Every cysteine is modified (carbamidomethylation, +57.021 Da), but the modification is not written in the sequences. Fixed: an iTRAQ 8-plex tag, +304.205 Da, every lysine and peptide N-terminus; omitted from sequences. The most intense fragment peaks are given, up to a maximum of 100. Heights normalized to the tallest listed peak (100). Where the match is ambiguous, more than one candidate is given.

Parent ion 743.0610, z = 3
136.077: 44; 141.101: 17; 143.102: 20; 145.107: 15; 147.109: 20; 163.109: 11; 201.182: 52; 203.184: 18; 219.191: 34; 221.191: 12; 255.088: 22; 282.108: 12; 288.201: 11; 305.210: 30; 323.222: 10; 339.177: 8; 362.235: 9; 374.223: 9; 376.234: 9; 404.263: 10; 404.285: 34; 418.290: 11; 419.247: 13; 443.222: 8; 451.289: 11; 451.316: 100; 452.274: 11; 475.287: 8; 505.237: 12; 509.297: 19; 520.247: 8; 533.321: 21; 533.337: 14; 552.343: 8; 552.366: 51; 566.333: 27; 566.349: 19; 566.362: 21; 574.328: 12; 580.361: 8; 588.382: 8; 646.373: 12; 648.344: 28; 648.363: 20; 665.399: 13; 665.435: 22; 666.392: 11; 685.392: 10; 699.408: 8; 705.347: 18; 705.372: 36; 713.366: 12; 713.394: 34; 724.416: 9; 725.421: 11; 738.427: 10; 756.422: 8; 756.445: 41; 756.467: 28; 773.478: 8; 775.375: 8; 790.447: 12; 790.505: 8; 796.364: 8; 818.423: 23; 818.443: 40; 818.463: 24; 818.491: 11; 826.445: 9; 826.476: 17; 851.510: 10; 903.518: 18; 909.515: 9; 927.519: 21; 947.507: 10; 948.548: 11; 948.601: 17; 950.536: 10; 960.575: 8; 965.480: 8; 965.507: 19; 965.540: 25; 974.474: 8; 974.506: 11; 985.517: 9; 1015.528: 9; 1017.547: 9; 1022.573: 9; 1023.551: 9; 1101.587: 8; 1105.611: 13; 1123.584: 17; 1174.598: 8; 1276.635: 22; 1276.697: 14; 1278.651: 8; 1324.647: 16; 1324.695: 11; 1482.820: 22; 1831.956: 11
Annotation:
451.316,y1 +K
552.366,y2 +T
756.445,y4 +GF
903.518,y5 +F
452.274,y5++
1017.547,y7 +GG
509.297,y7++
404.285,b1 +V
533.321,b2 +E
648.344,b3 +D
705.372,b4 +G
818.463,b5 +I
965.540,b6 +F
1123.584,b8 +GT
1324.647,b11 +SGG
947.507,b6-H2O
305.210,cleaved tag
Ranking:
- VEDGIFGTSGGFGFTK	99%
Mods: only the fixed ones; Formula: C88[13C]14H155N23[15N]2O30; Error: -7.6 ppm; Bonds covered: 12 of 15; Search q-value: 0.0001; Measured neutral mass: 2226.161 Da; Order not fixed by the main ion series: G7-T8, G13-F14

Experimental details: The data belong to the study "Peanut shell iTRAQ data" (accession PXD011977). The sample is from Arachis hypogaea. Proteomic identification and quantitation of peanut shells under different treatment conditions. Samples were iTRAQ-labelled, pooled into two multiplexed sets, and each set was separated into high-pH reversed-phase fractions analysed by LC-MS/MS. Conditions of this sample: run type: fraction series; material: shell; extract: high-pH reversed-phase peptide fraction; itraq channels: mixed treatment conditions. Proteins were proteolysed with trypsin. The experiment used TripleTOF 5600 as its mass spectrometer.